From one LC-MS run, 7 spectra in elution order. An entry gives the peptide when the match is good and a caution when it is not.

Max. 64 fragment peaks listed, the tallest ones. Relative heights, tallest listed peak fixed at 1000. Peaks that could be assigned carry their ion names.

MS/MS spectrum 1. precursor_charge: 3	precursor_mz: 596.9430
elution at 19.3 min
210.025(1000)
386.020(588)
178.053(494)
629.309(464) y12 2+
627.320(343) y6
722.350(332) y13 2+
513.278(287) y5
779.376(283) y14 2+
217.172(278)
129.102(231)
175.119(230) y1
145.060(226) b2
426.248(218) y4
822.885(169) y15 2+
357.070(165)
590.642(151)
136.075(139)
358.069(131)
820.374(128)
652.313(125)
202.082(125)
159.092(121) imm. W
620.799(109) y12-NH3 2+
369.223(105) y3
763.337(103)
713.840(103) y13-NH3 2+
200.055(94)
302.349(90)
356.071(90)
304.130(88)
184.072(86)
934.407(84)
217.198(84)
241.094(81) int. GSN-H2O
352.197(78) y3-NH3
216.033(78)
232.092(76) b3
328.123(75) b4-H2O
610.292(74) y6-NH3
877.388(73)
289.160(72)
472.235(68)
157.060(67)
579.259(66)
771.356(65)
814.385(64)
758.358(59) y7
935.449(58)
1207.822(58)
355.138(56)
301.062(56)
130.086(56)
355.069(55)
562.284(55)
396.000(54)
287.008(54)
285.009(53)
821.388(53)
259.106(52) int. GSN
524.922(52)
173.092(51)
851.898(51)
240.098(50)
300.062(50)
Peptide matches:
* SGSNWGR[+28.0313]GSNMNSGPPR, 0.80

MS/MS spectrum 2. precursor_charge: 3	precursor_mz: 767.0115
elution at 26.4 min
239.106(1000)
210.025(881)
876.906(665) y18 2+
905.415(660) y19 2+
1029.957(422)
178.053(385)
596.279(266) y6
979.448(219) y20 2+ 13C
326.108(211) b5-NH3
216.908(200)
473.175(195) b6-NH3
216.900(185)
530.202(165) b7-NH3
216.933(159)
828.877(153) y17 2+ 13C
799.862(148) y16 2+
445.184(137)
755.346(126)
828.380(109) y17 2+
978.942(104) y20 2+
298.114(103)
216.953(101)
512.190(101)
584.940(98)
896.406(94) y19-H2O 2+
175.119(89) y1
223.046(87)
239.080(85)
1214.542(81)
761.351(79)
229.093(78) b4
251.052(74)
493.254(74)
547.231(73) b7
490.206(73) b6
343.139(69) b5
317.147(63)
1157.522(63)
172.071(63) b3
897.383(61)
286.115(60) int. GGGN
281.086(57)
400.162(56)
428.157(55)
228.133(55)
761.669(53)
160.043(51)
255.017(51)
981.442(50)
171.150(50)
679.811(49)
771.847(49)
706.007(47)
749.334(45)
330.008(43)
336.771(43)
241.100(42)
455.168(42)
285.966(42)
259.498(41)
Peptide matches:
* GGGGNFGPGPGSNFR[+28.0313]GGSDGYGSGR, 0.35

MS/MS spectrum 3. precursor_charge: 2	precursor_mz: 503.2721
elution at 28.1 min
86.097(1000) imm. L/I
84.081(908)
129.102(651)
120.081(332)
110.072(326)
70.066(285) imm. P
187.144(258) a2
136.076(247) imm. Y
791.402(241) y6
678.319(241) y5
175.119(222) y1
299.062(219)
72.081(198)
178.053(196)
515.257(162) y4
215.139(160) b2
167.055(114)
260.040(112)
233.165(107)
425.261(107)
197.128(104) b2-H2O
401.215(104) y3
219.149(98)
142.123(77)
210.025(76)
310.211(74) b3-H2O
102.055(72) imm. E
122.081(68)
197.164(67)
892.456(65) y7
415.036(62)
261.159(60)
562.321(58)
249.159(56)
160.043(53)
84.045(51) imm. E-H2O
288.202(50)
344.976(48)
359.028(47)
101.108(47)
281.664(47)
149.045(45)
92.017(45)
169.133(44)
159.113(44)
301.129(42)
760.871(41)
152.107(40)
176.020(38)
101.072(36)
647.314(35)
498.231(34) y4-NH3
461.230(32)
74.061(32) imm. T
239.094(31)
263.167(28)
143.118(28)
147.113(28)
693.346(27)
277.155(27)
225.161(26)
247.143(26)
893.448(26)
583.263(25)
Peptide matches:
* LTLYNPER, 0.99
Bond coverage: 6 of 7
Cleavage: one end was not made by the enzyme

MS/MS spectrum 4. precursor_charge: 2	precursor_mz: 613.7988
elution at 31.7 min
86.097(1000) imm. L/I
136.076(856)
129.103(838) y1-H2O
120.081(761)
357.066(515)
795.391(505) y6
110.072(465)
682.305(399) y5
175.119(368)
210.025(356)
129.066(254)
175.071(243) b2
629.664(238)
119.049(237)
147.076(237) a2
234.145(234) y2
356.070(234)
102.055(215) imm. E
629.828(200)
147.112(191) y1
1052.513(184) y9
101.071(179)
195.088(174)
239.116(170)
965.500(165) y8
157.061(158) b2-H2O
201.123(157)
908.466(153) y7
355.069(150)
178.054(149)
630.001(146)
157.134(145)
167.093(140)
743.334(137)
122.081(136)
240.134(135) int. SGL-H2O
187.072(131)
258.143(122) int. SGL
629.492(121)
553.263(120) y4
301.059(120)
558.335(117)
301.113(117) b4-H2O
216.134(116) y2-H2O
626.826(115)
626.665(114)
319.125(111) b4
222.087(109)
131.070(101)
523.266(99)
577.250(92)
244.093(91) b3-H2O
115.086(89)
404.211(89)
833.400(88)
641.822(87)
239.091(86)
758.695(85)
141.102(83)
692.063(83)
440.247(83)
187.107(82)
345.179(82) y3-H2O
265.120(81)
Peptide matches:
* SSSGLLEW[+3.9949]ESK, 0.90
Bond coverage: 8 of 10
Taxon: Homo sapiens

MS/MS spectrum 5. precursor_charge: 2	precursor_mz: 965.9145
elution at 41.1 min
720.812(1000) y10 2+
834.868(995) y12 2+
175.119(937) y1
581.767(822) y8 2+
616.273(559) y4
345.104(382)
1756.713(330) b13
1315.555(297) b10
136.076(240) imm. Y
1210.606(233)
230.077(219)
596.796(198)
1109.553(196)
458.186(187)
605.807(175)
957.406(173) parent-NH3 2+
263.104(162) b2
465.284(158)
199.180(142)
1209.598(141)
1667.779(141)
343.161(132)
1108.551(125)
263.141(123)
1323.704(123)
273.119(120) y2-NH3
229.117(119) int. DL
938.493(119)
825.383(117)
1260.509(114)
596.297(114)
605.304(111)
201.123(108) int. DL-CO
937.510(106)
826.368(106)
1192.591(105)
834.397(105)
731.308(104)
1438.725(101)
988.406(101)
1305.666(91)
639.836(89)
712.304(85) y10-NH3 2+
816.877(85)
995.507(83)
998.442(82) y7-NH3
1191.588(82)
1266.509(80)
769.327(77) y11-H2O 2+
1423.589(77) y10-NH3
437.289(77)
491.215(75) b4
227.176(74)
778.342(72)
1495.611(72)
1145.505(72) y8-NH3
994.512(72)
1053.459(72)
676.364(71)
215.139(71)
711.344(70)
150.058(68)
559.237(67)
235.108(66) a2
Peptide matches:
* FDLDYDFQRDYYDR, 0.90
Bond coverage: 5 of 13
Taxon: Homo sapiens
Cleavage: one end was not made by the enzyme

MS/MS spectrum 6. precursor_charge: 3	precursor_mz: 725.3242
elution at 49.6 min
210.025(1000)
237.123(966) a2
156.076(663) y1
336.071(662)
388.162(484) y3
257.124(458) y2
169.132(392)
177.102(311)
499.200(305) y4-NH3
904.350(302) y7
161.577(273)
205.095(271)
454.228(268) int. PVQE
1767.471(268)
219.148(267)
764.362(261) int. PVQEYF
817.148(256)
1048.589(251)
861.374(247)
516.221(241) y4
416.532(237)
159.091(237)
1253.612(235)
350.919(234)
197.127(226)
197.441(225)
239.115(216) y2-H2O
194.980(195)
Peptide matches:
* TYPVQEYFLEDC[+57.0215]IQMTH, 0.90
Bond coverage: 5 of 16
Taxon: Homo sapiens
Cleavage: one end was not made by the enzyme

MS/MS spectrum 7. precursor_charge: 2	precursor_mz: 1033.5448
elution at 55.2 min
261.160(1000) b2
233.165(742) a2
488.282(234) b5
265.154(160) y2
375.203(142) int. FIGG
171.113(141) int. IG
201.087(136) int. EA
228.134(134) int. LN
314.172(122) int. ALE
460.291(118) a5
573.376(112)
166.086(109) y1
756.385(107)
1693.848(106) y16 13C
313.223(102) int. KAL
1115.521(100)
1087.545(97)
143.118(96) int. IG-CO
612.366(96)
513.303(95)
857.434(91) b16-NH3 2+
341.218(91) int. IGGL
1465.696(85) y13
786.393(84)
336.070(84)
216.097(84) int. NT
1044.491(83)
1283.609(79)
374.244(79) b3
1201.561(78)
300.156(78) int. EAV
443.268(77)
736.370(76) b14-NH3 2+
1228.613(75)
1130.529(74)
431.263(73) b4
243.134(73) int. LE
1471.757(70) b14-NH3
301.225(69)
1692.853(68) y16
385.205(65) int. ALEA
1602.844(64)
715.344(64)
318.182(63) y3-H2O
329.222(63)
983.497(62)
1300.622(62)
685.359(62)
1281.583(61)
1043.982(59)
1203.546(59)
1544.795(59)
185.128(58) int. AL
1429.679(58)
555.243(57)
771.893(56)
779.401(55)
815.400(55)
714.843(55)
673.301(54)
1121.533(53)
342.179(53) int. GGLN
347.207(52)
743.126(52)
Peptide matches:
* LFIGGLNTETNEKALEAVF, 0.85
Bond coverage: 7 of 18
Taxon: Homo sapiens
Cleavage: one end was not made by the enzyme

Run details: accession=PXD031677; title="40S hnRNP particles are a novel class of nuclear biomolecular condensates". The analysed material came from Homo sapiens. For digestion, trypsin was used.